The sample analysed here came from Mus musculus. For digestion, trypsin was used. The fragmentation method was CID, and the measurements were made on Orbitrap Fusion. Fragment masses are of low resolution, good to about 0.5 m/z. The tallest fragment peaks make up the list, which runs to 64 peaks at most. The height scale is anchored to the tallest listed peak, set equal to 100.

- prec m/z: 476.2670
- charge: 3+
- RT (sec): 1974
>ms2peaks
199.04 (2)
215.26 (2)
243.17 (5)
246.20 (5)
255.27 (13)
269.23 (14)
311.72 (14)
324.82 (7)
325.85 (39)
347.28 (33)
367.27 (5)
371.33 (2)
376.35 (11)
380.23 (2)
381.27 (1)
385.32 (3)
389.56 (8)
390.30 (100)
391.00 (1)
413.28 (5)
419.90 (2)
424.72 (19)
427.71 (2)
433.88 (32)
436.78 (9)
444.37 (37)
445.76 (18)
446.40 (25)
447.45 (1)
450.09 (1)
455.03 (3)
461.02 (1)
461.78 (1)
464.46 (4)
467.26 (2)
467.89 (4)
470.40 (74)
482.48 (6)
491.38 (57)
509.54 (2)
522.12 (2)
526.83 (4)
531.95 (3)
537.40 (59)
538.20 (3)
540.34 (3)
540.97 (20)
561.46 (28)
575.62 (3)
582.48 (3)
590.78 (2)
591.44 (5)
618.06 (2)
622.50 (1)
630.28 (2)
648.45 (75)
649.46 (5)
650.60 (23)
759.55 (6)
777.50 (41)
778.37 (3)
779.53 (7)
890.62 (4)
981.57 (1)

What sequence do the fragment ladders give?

Precursor: m/z 476.2670; charge: 3+; neutral mass: 1425.779 Da.

y ladder, starting at 19.018 for water plus a proton, read from the C-terminus:
y2 246.20: +227.18 = a gap that could be A + R, or L/I + N, or Q + V
y3 347.28: +101.08 = T
y4 446.40: +99.12 = V
y5 561.46: +115.06 = D
y6 648.45: +86.99 = S
y7 777.50: +129.05 = E
y8 890.62: +113.12 = L/I
From: last y ion; to: whole peptide (MH+); difference: 536.17 = a gap that could be C(+57.02) + F, or C(+57.02) + M(+15.99), after taking off the terminal +229.16

In the b series, reading runs from the N-terminus and begins at a proton (1.007):
b1 367.27: +366.26 = H with the terminal +229.16
b3 537.40: +170.13 = a gap that could be A + V, or G + L/I
b4 650.60: +113.20 = L/I
b5 779.53: +128.93 = E

These steps get as far as (+229.16)-H<170.13>LESDVT<227.18>, leaving the gaps open. Each L may be isoleucine.

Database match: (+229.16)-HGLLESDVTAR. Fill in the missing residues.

170.13 Da is GL, whose residues add up to 170.106.
227.18 Da is AR, whose residues add up to 227.138.
Calculated mass 1425.778 Da; observed 1425.779 Da.

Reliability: 0.99
Peak assignments:
m/z 246.20: y2
m/z 269.23: b3++
m/z 324.82: y6++
m/z 325.85: b4++
m/z 347.28: y3
m/z 367.27: b1
m/z 389.56: y7++
m/z 390.30: b5++
m/z 424.72: b6-H2O++
m/z 433.88: b6++
m/z 436.78: y8-H2O++
m/z 445.76: y8++
m/z 446.40: y4
m/z 447.45: y4 iso1
m/z 470.40: p-H2O+++
m/z 482.48: b7-H2O++
m/z 491.38: b7++
m/z 531.95: b8-H2O++
m/z 537.40: b3
m/z 540.97: b8++
m/z 561.46: y5
m/z 582.48: b9-H2O++
m/z 591.44: b9++
m/z 648.45: y6
m/z 649.46: y6 iso1
m/z 650.60: b4
m/z 777.50: y7
m/z 778.37: y7 iso1
m/z 779.53: b5
m/z 890.62: y8